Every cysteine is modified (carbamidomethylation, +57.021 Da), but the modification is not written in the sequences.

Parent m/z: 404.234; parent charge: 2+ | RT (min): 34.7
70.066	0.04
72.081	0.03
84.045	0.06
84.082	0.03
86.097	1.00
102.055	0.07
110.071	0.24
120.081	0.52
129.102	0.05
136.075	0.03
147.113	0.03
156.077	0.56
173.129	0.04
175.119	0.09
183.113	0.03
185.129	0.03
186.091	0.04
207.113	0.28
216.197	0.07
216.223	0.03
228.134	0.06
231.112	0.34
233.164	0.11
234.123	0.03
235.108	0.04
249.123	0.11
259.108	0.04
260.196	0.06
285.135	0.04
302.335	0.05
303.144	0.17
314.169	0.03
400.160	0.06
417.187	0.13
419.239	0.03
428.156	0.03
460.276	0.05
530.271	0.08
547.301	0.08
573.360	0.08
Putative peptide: SFLAELK
Est. probability: 80%
Close rivals: FSLIAEK (10%)
Another sequence also explains some of the peaks.
Precursor neutral mass: 806.453 Da
Assignments (best match):
ion	m/z
y1 +K	147.113
y2 +L	260.196
y4 +AE	460.276
y5 +L	573.360
b2 +SF	235.108
y1-H2O	129.102
a2	207.113
internal LA	185.129
internal LAE	314.169
imm E-H2O	84.045
imm K-NH3	84.082
imm L/I	86.097
imm E	102.055
imm F	120.081

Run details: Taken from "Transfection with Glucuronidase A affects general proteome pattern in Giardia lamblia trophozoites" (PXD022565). Organism of origin: Giardia duodenalis assemblage B. Recorded for this sample: strain: WBC6; material: trophozoites; genotype: wild type (untransfected); medium: modified TYI-S-33. Digested with trypsin. These are HCD spectra acquired on Q Exactive HF.